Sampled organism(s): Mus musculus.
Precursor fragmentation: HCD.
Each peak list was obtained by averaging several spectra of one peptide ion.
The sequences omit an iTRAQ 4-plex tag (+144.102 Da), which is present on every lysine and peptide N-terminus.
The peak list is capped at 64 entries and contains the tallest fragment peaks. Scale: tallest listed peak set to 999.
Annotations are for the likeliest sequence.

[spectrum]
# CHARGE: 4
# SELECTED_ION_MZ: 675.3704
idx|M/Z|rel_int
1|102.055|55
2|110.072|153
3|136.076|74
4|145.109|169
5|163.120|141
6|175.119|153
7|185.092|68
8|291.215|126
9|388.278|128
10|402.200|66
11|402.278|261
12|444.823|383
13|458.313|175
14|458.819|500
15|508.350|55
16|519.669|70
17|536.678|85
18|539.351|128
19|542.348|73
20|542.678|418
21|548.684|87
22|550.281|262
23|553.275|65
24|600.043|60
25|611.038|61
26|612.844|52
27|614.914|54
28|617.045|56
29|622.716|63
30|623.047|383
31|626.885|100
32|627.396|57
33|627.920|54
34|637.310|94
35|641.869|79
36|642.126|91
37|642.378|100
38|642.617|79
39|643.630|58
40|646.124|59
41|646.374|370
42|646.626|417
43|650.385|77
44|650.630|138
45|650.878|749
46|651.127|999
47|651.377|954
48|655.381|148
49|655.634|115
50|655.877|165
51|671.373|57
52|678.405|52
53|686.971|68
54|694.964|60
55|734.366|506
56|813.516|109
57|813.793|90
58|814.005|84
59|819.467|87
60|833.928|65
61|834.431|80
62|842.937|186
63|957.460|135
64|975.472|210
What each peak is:
145.11 → whole tag
175.12 → y(1)
402.20 → y(7)-H2O²⁺
402.28 → b(3)²⁺
458.31 → b(7)³⁺
458.82 → b(4)²⁺
519.67 → b(9)³⁺
542.35 → b(6)-NH3²⁺
550.28 → y(4)
637.31 → y(5)
650.88 → precursor-H3PO4⁴⁺
651.13 → precursor-H3PO4⁴⁺ isotope
651.38 → precursor-H3PO4⁴⁺ 2nd isotope
734.37 → y(6)
813.52 → b(10)-H3PO4²⁺
814.01 → b(10)-H3PO4²⁺ isotope
842.94 → y(15)-H3PO4²⁺
957.46 → y(9)-H2O
975.47 → y(9)
Putative peptide: KNKLPSKPSS[+79.9663]PGSPSPMFR
Estimated confidence: likely, 65%
Other possibilities: KNKLPSKPS[+79.9663]SPGSPSPMFR, unlikely, 15%; KNKLPSKPSSPGS[+79.9663]PSPMFR, unlikely, 15%
Localization is not certain.